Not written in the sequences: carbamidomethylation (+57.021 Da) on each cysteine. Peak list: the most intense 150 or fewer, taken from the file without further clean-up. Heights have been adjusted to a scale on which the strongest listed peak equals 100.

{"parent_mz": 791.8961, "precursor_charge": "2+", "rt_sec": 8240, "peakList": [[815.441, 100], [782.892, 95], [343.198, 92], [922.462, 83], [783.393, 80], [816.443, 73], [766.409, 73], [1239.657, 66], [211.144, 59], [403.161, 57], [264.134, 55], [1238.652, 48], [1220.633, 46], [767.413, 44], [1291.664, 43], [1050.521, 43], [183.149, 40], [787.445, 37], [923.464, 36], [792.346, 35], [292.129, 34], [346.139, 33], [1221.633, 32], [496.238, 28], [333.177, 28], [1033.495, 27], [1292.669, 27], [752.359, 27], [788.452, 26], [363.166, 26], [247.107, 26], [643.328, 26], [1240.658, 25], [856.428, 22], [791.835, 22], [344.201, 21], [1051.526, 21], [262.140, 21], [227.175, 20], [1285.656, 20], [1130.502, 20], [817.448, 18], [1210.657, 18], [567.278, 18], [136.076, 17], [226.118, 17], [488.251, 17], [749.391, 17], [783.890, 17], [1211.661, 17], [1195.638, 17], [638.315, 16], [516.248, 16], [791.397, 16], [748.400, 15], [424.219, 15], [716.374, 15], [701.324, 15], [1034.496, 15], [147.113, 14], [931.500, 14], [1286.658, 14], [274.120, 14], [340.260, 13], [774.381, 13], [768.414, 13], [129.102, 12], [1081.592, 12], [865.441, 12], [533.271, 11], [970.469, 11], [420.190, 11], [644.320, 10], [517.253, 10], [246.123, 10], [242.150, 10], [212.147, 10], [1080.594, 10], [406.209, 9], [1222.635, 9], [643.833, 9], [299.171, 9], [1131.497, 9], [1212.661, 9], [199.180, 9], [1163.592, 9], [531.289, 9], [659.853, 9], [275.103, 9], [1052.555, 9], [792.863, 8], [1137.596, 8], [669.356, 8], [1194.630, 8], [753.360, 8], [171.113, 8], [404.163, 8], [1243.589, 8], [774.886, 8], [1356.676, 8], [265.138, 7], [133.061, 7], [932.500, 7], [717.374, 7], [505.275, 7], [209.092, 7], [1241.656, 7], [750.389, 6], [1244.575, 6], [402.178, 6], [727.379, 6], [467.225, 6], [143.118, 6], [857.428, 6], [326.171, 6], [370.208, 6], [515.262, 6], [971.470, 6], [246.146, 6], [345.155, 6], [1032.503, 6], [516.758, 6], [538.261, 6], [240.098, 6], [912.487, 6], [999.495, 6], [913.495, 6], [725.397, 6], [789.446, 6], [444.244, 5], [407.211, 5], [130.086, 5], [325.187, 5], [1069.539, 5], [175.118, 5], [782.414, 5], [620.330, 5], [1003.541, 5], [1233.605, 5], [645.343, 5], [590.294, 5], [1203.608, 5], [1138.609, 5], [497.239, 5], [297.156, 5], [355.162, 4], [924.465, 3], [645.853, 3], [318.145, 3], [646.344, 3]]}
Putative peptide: QYAGLQGLNAAYADK (prob. 99%)
Mods: none
Calculated monoisotopic mass: 1581.7787 Da
Precursor mass error: -0.7 ppm
Share of listed intensity explained: 44%
Precursor neutral mass: 1581.778 Da
Residues whose order the peaks leave open: Q1-Y2
Identified fragments: 129.10 y(1)-H2O, 130.09 y(1)-NH3, 136.08 Y immonium, 143.12 int(GL-CO), 147.11 y(1), 171.11 int(GL), 242.15 int(LQ), 262.14 y(2), 264.13 a(2), 265.14 a(2) 13C, 274.12 b(2)-H2O, 275.10 b(2)-NH3, 292.13 b(2), 299.17 int(GLQ), 333.18 y(3), 345.16 b(3)-H2O, 346.14 b(3)-NH3, 363.17 b(3), 370.21 int(AGLQ), 402.18 b(4)-H2O, 403.16 b(4)-NH3, 404.16 b(4)-NH3 13C, 420.19 b(4), 424.22 y(8)-H2O²⁺, 496.24 y(4), 497.24 y(4) 13C, 505.28 a(5), 515.26 b(5)-H2O, 516.25 b(5)-NH3, 516.76 y(10)-H2O²⁺, 517.25 b(5)-NH3 13C, 533.27 b(5), 567.28 y(5), 638.32 y(6), 701.32 b(7)-NH3, 752.36 y(7), 753.36 y(7) 13C, 782.89 prec-H2O²⁺, 783.39 prec-H2O²⁺ 13C, 783.89 prec-H2O²⁺ 13C2, 865.44 y(8), 922.46 y(9), 923.46 y(9) 13C, 924.47 y(9) 13C2, 999.50 b(10)-NH3, 1032.50 y(10)-H2O, 1033.50 y(10)-NH3, 1034.50 y(10)-NH3 13C, 1050.52 y(10), 1051.53 y(10) 13C, 1069.54 b(11)-H2O, 1203.61 y(12)-NH3, 1220.63 y(12), 1221.63 y(12) 13C, 1222.64 y(12) 13C2, 1291.66 y(13), 1292.67 y(13) 13C
Probable co-eluting peptide: RLPEGYVPPAGTPLN/2 at m/z 790.93, with 133.06 y(1), 246.15 y(2), 343.20 y(3), 444.24 y(4), 669.36 y(7), 716.37 b(6), 766.41 y(8), 815.44 b(7), 1238.65 b(12)

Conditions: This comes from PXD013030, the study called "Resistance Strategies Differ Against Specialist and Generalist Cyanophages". Sample conditions: organism: Synechococcus; treatment: cyanophage infection. Digested with trypsin. The mass spectrometer used was Q Exactive, with HCD as the fragmentation method.